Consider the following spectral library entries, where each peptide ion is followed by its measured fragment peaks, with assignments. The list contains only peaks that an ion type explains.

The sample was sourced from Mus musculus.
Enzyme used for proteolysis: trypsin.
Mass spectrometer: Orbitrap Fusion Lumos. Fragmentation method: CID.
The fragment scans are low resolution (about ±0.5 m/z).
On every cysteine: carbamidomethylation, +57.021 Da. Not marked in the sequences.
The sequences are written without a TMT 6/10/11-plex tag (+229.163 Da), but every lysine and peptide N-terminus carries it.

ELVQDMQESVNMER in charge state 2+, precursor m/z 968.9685
331.16 = 11 = a1
359.11 = 25 = b1
472.22 = 23 = b2
571.34 = 31 = b3
699.46 = 20 = b4
735.29 = 22 = y6
814.43 = 86 = b5
815.46 = 12 = b5+i
945.59 = 29 = b6
946.65 = 12 = b6+i
960.15 = 23 = prec-H2O^2
992.50 = 19 = y8
1073.55 = 26 = b7
1074.62 = 11 = b7+i
1106.51 = 10 = y9-NH3
1123.49 = 100 = y9
1124.45 = 19 = y9+i
1202.55 = 29 = b8
1203.65 = 17 = b8+i
1220.53 = 22 = y10-H2O
1221.49 = 27 = y10-NH3
1238.47 = 32 = y10
1289.63 = 15 = b9
1348.58 = 11 = y11-H2O
1349.55 = 13 = y11-NH3
1366.57 = 34 = y11
1367.70 = 10 = y11+i
1370.70 = 10 = b10-H2O
1448.64 = 12 = y12-NH3
1465.64 = 26 = y12
1466.48 = 13 = y12+i
1561.75 = 15 = y13-NH3
1578.70 = 23 = y13
1579.74 = 9 = y13+i
1762.85 = 13 = b13
ID confidence: 99%